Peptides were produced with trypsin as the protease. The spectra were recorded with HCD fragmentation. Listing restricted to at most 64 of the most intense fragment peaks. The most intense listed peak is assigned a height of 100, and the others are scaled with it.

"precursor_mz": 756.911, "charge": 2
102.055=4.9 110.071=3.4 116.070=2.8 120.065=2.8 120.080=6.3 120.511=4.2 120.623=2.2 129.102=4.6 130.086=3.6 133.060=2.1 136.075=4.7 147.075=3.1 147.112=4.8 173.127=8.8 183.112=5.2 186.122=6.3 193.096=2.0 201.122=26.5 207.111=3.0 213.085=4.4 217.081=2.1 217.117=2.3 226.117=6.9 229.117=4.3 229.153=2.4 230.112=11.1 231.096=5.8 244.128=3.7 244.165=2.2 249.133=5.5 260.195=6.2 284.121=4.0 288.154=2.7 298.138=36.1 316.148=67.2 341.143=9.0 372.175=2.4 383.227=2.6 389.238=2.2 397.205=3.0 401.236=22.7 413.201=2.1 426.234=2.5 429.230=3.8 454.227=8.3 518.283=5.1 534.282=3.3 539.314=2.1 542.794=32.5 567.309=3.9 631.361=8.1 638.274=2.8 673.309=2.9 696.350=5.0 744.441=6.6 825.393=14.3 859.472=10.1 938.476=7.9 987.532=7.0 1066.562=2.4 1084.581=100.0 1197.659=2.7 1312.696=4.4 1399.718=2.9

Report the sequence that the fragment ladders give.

The precursor ion (m/z 756.911, charge 2+) has a neutral mass of 1511.807 Da.

Starting from water plus a proton (19.018), the y series reads from the C-terminus:
y1 147.112: +128.094 = K
y2 260.195: +113.083 = L/I
y3 389.238: +129.043 = E
y4 518.283: +129.045 = E
y5 631.361: +113.078 = L/I
y6 744.441: +113.080 = L/I
y7 859.472: +115.031 = D
y8 987.532: +128.060 = Q
y9 1084.581: +97.049 = P
y10 1197.659: +113.078 = L/I
y11 1312.696: +115.037 = D
y12 1399.718: +87.022 = S
Intact peptide (MH+) less the final y ion: 113.10 = L/I

b ions: N-terminus first, starting mass one proton (1.007):
b2 201.122: +200.115 = maybe L/I + S, or T + V; order not shown
b3 316.148: +115.026 = D
b4 429.230: +113.082 = L/I

The matched sequence, LSDIPQDILEEIK, has a theoretical mass of 1511.808 Da. Caveat: nothing in these steps tells L from I.

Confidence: near certain
What each peak is: 147.112 (y1 +K), 260.195 (y2 +I), 389.238 (y3 +E), 518.283 (y4 +E), 631.361 (y5 +L), 744.441 (y6 +I), 859.472 (y7 +D), 987.532 (y8 +Q), 1084.581 (y9 +P), 542.794 (y9²⁺), 1197.659 (y10 +I), 1312.696 (y11 +D), 1399.718 (y12 +S), 201.122 (b2 +LS), 316.148 (b3 +D), 429.230 (b4 +I), 129.102 (y1-H2O), 130.086 (y1-NH3), 1066.562 (y9-H2O), 534.282 (y9-NH3²⁺), 183.112 (b2-H2O), 298.138 (b3-H2O), 173.127 (a2), 288.154 (a3), 401.236 (a4), 226.117 (int. PQ), 229.117 (int. DI), 341.143 (int. PQD), 372.175 (int. LEE), 413.201 (int. SDIP), 454.227 (int. DIPQ), 567.309 (int. PQDIL), 696.350 (int. PQDILE), 102.055 (imm E)